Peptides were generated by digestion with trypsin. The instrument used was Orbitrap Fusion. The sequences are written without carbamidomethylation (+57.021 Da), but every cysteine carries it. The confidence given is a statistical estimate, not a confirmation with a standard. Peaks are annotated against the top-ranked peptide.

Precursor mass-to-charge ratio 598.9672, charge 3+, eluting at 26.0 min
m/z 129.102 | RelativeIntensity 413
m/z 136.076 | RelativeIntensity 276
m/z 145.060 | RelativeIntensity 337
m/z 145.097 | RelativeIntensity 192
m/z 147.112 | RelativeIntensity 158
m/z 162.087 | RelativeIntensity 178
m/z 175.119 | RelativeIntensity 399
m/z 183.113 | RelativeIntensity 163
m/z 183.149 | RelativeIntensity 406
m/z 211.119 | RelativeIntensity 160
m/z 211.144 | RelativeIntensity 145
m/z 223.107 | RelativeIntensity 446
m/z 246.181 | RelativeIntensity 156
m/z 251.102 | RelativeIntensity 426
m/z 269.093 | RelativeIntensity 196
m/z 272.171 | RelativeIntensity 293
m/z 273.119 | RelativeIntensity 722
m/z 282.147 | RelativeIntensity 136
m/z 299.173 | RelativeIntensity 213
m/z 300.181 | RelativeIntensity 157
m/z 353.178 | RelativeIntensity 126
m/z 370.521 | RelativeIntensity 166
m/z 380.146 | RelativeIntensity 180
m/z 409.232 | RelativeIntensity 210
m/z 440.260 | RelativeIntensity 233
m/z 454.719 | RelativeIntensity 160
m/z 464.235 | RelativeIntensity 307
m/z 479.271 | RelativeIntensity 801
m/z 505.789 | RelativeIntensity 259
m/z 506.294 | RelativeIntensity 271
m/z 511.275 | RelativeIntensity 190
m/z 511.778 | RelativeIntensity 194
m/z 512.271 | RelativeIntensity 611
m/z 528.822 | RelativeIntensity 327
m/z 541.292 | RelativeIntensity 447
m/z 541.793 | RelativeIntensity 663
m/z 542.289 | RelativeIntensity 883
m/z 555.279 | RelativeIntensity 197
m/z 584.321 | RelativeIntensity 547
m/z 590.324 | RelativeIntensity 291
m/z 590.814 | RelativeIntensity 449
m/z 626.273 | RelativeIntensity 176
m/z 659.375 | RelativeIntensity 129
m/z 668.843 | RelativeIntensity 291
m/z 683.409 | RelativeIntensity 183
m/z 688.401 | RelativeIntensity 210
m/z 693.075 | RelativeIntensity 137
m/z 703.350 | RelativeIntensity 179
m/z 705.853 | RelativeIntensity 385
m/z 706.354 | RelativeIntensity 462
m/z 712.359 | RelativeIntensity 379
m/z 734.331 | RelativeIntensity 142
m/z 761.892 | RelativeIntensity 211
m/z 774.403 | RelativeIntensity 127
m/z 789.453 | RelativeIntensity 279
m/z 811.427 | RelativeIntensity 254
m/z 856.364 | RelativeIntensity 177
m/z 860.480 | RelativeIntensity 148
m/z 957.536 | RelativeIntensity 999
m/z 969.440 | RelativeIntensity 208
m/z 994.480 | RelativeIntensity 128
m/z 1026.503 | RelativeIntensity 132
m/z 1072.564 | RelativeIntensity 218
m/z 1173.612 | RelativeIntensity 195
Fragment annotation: 147.112 = y1 +K; 246.181 = y2 +V; 688.401 = y6; 789.453 = y7 +T; 860.480 = y8 +A; 957.536 = y9 +P; 479.271 = y9 2+; 1072.564 = y10 +D; 1173.612 = y11 +T; 668.843 = y12 2+ +Y; 712.359 = y13 2+ +S; 761.892 = y14 2+ +V; 145.060 = b2 +SG; 273.119 = b3 +Q; 129.102 = y1-H2O; 703.350 = y13-H2O 2+; 380.146 = int YTD; 136.076 = imm. Y
Peptide call: SGQVSYTDPATGKQEVK
How sure: 99%
PTMs: none
Monoisotopic mass: 1793.8796 Da
Precursor error: +0.1 ppm
Bond coverage: 12 of 16